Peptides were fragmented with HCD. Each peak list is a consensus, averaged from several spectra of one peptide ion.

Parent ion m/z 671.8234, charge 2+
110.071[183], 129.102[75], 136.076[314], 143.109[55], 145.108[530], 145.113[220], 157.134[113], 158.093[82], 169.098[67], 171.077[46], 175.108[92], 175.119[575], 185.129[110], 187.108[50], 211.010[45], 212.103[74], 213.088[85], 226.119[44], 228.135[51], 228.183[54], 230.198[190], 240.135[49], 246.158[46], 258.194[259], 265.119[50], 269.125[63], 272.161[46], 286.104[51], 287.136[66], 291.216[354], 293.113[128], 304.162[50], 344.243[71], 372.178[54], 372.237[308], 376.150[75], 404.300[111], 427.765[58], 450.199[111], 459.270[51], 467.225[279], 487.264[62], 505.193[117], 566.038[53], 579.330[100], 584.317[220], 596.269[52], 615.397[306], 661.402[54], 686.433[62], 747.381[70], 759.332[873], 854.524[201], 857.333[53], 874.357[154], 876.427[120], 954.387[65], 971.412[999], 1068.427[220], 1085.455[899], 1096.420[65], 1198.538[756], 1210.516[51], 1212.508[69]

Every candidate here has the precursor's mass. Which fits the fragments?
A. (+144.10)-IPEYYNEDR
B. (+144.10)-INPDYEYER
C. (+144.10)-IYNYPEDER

B ((+144.10)-INPDYEYER). b and y ion matches: 3 for A, 13 for B and 4 for C.

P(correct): 99%
Annotation: 175.119: y1 | 304.162: y2 | 467.225: y3 | 596.269: y4 | 759.332: y5 | 874.357: y6 | 971.412: y7 | 1085.455: y8 | 258.194: b1 | 372.237: b2 | 584.317: b4 | 747.381: b5 | 876.427: b6 | 158.093: y1-NH3 | 287.136: y2-NH3 | 450.199: y3-NH3 | 857.333: y6-NH3 | 954.387: y7-NH3 | 1068.427: y8-NH3 | 230.198: a1 | 344.243: a2 | 212.103: NP internal | 213.088: PD internal | 265.119: YE-CO internal | 293.113: YE internal | 376.150: PDY internal | 505.193: PDYE internal | 136.076: immonium Y | 145.108: whole tag